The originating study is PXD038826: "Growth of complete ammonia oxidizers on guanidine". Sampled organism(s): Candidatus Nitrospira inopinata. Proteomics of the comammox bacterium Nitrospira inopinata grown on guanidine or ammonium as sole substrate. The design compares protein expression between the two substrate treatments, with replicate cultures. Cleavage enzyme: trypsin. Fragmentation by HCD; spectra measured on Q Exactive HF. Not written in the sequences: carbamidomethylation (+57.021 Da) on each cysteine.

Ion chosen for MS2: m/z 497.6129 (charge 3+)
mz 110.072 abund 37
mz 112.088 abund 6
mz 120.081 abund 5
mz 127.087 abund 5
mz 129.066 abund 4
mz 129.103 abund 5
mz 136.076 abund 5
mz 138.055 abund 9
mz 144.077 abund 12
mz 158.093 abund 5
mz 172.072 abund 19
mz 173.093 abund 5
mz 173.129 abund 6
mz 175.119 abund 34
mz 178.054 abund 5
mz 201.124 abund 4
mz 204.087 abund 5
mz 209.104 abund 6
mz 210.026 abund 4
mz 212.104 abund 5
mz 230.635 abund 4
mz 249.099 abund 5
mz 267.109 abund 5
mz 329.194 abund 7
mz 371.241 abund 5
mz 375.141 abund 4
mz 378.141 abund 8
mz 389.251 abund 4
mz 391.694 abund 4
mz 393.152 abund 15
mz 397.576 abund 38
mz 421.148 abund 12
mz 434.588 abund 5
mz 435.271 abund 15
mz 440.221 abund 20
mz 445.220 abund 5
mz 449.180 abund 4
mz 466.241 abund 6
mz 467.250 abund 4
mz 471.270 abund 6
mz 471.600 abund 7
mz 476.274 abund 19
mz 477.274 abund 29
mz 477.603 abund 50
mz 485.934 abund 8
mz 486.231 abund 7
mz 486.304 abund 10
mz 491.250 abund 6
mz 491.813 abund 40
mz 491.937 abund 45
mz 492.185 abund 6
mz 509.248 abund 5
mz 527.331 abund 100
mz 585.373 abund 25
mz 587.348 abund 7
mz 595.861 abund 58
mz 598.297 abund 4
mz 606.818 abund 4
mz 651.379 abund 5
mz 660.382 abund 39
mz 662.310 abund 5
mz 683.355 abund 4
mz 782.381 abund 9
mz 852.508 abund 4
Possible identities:
- [Carbamyl]-QEHAIQRPVTLR, probability 0.65
Measured neutral mass: 1489.817 Da
Labelled peaks:
mz,ion
110.072,immonium H
112.088,immonium R-NH3
144.077,a1
158.093,y1-NH3
172.072,b1
173.129,VT-CO internal
175.119,y1
201.124,VT internal
209.104,HA internal
249.099,EH-H2O internal
267.109,EH internal
371.241,y6 2+
389.251,y3
397.576,y10 3+
421.148,b3-NH3
435.271,y7 2+
445.220,b7-NH3 2+
491.813,y8 2+
491.937,prec-NH3 3+
492.185,b4-NH3
527.331,y9 2+
585.373,y5
587.348,y10-NH3 2+
595.861,y10 2+
651.379,y11-H2O 2+
660.382,y11 2+
852.508,y7-NH3